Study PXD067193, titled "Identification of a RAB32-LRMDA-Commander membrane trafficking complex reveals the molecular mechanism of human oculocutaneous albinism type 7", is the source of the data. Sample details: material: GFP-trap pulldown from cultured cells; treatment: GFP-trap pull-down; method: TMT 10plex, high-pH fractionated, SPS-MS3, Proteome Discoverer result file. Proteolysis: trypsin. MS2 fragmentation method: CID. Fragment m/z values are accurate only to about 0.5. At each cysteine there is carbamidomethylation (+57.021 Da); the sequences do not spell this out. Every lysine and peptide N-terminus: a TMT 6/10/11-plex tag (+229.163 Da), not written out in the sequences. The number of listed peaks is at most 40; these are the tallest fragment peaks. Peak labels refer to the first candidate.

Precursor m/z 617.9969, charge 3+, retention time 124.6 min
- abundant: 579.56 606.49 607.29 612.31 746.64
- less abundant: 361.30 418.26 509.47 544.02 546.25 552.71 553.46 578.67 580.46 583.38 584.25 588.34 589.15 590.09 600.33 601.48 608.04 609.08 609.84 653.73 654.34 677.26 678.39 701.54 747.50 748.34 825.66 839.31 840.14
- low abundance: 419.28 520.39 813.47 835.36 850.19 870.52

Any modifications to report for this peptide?
Negative.

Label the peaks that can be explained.
361.30 -> y2+ | 418.26 -> y3+ | 546.25 -> y4+ | 677.26 -> y5+ | 748.34 -> y6+ | 835.36 -> y7+ | 520.39 -> y9++ | 553.46 -> b3+ | 813.47 -> b5+ | 870.52 -> b6+ | 509.47 -> b7++ | 588.34 -> b9++ | 746.64 -> b12++ | 544.02 -> b8-H2O++ | 579.56 -> b9-H2O++ | 612.31 -> precursor-H2O+++ | 419.28 -> y3+ isotope | 678.39 -> y5+ isotope

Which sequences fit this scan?
LPLPYGFSAMQGWR [99%]

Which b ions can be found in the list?
b3, b5, b6, b7, b9 and b12.